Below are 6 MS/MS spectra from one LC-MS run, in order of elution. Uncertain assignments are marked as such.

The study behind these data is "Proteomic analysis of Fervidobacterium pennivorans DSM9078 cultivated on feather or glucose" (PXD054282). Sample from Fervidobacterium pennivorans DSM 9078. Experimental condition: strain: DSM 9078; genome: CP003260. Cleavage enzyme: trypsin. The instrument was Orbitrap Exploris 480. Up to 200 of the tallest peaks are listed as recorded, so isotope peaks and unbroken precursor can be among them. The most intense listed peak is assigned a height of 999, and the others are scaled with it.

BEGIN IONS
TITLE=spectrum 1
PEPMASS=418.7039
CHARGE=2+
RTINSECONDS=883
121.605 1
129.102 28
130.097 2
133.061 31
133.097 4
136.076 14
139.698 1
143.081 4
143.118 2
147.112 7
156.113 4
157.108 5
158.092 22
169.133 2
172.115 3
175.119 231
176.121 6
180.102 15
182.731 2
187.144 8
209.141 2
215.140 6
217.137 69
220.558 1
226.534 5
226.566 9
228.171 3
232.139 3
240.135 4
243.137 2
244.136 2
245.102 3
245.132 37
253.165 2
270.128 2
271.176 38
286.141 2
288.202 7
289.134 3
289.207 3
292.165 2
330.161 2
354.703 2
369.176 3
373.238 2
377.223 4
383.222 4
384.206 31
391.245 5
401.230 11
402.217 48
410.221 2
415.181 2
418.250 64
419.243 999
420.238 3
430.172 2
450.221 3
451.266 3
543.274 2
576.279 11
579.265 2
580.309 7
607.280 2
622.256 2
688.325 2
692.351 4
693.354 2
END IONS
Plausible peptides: unidentified

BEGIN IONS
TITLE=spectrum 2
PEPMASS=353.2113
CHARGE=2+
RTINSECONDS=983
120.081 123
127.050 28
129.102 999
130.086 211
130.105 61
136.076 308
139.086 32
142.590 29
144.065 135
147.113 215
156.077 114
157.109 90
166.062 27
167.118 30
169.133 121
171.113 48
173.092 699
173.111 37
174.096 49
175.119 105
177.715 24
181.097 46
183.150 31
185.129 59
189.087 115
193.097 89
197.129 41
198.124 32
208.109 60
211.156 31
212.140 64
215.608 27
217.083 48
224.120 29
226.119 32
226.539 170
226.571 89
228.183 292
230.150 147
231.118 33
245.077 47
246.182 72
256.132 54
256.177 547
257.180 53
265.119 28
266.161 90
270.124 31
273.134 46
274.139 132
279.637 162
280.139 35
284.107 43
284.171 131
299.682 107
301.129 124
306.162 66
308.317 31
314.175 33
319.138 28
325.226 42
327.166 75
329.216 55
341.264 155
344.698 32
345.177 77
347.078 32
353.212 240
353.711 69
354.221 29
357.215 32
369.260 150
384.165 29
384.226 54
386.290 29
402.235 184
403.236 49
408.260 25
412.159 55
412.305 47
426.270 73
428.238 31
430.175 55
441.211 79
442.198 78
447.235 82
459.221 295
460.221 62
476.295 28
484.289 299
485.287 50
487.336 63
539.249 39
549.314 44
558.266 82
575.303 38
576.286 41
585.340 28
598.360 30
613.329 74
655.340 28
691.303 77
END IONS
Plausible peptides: unknown
Part of the spectrum fits: RVLDEYHK, charge 3, m/z 353.86; its peaks: y1+ 147.113, b2+ 256.177, y2+ 284.171, b3+ 369.260, y3+ 447.235, b4+ 484.289, b5+ 613.329, y5+ 691.303

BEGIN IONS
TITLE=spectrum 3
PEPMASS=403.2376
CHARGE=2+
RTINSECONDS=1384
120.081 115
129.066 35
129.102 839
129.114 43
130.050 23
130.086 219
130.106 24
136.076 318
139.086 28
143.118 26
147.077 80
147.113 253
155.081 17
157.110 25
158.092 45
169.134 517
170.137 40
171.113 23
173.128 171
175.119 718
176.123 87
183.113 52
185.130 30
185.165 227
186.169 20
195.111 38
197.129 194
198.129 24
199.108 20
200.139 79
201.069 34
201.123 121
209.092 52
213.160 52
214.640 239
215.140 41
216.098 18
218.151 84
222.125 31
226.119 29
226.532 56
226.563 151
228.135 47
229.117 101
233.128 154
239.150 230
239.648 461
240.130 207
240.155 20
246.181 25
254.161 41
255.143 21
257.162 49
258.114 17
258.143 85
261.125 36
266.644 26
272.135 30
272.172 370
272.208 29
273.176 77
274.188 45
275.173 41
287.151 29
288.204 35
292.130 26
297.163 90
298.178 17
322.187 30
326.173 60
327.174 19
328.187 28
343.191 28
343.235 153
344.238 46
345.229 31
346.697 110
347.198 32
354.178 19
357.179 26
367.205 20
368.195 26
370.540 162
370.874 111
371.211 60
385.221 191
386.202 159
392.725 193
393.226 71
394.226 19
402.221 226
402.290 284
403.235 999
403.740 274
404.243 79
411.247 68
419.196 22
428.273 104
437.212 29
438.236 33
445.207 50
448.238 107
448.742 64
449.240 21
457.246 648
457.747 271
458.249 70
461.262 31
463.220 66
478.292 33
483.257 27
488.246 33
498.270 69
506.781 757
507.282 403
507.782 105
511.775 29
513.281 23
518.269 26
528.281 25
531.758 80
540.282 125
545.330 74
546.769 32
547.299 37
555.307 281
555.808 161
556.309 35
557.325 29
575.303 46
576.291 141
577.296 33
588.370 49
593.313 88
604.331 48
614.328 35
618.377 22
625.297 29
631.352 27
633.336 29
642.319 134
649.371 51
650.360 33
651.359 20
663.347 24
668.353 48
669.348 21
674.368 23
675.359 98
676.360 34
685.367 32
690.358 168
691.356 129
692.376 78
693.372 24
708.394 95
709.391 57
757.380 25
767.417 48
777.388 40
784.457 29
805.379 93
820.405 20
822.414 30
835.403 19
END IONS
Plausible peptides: no peptide assigned

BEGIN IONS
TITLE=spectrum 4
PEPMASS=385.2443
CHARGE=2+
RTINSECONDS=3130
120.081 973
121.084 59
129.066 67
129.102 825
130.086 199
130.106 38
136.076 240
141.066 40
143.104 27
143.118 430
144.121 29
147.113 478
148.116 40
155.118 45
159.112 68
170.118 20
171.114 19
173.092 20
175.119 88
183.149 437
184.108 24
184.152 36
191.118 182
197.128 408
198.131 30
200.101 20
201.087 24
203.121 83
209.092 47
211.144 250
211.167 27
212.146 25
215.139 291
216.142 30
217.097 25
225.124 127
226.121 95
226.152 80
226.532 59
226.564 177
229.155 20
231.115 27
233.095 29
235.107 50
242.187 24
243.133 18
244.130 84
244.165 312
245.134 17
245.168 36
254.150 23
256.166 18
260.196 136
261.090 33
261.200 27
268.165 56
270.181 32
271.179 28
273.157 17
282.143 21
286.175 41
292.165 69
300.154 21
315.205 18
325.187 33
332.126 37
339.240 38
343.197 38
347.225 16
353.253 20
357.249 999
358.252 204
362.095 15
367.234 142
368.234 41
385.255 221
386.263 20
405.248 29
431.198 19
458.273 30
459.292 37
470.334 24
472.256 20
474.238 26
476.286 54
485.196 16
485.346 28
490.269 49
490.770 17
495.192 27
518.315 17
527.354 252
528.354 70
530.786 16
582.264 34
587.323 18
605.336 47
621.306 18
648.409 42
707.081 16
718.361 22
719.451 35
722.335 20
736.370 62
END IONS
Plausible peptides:
- ELGIPIK - 0.80
Peak annotations:
129.102: y1-H2O+
130.086: y1-NH3+
130.106: y1-H2O+ isotope
147.113: y1+
148.116: y1+ isotope
215.139: a2+
216.142: a2+ isotope
225.124: b2-H2O+
242.187: y2-H2O+
243.133: b2+
260.196: y2+
261.200: y2+ isotope
268.165: GIP internal
282.143: b3-H2O+
300.154: b3+
339.240: y3-H2O+
357.249: y3+
358.252: y3+ isotope
470.334: y4+
527.354: y5+
528.354: y5+ isotope

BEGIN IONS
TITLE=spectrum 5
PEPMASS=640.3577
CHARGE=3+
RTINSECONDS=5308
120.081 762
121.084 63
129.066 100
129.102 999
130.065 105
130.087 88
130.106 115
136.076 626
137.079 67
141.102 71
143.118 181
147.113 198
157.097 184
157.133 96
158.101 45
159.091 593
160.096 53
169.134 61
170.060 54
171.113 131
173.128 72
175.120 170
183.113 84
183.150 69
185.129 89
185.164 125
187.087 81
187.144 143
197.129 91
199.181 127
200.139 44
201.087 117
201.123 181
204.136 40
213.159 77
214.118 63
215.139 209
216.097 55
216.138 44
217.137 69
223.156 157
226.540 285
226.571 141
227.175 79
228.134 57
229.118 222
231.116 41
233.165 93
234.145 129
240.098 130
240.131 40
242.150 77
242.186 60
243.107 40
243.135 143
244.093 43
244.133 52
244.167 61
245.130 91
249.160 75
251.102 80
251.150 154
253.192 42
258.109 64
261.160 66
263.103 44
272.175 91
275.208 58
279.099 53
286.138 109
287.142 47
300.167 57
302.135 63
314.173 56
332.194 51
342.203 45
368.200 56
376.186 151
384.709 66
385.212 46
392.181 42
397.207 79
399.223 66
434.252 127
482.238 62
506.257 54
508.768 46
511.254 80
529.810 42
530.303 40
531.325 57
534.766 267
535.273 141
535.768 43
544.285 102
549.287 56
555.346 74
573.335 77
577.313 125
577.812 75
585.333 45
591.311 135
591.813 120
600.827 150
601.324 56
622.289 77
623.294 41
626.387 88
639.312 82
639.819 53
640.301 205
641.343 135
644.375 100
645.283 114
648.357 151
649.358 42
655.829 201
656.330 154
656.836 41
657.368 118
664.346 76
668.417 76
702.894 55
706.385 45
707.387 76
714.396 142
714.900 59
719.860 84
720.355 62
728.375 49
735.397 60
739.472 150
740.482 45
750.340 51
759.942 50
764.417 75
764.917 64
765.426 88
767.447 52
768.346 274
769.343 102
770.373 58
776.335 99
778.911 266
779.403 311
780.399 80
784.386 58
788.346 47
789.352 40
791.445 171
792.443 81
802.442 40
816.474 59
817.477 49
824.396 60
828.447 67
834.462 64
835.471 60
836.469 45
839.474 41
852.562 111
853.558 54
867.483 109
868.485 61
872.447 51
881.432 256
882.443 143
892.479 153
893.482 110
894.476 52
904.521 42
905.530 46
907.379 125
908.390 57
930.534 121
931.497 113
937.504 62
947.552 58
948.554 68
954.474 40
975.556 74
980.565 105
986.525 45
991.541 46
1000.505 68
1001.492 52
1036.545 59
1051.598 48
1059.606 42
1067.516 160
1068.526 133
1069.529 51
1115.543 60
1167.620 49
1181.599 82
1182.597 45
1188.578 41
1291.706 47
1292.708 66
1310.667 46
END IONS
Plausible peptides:
- IKEALIALWLEQNYSK - 0.50
- IKEAIIALWLEQNYSK - 0.50
Peak annotations for the first candidate:
129.102: y1-H2O+
130.087: y1-NH3+
130.106: y1-H2O+ isotope
136.076: imm(Y)
137.079: imm(Y) isotope
147.113: y1+
159.091: imm(W)
160.096: imm(W) isotope
216.138: y2-H2O+
234.145: y2+
242.186: b2+
314.173: EAL internal
397.207: y3+
511.254: y4+
555.346: b5+
622.289: y5-NH3+
623.294: y5-NH3+ isotope
739.472: b7+
740.482: b7+ isotope
750.340: y6-H2O+
768.346: y6+
769.343: y6+ isotope
834.462: b14-H2O++
852.562: b8+
853.558: b8+ isotope
881.432: y7+
882.443: y7+ isotope
1067.516: y8+
1068.526: y8+ isotope
1069.529: y8+ 2nd isotope

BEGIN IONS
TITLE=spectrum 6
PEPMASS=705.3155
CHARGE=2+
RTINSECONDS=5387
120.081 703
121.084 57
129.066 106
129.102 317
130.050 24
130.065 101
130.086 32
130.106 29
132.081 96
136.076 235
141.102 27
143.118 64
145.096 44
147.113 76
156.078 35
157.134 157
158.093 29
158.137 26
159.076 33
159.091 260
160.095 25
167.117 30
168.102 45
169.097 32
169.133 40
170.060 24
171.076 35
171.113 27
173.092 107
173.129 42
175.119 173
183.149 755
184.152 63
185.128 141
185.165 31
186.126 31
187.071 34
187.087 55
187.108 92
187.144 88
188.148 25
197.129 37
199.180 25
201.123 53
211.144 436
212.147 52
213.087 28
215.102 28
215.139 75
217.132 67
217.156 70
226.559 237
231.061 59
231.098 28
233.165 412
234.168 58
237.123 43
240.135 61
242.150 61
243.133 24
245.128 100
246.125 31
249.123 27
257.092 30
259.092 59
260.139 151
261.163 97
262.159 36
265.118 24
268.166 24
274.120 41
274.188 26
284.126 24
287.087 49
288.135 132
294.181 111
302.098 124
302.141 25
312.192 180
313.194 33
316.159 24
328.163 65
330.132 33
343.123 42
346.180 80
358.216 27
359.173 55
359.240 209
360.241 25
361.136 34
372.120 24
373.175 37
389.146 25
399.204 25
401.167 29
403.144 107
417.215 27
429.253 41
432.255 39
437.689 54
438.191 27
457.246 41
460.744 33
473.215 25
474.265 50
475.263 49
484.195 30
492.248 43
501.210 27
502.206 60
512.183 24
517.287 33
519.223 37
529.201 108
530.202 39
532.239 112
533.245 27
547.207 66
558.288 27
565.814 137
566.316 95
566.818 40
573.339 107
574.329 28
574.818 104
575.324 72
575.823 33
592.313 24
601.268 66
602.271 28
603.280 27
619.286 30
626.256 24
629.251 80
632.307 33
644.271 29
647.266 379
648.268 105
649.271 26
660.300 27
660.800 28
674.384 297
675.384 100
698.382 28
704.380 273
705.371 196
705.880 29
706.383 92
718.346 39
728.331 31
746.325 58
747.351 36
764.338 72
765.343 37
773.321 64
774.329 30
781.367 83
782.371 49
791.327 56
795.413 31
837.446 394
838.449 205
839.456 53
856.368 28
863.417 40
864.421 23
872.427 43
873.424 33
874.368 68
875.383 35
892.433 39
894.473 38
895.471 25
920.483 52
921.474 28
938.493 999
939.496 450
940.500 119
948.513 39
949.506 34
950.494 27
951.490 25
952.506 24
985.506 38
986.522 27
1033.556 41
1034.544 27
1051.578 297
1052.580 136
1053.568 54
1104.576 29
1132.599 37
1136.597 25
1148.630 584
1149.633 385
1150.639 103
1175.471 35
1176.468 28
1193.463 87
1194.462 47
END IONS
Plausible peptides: no peptide assigned
Part of the spectrum fits: FLPLTYTVDALR, charge 2, m/z 704.90; its peaks: y1+ 175.119, y3+ 359.240, y4+ 474.265, y5+ 573.339, y6+ 674.384, y7+ 837.446, y8+ 938.493, y9+ 1051.578, y10+ 1148.630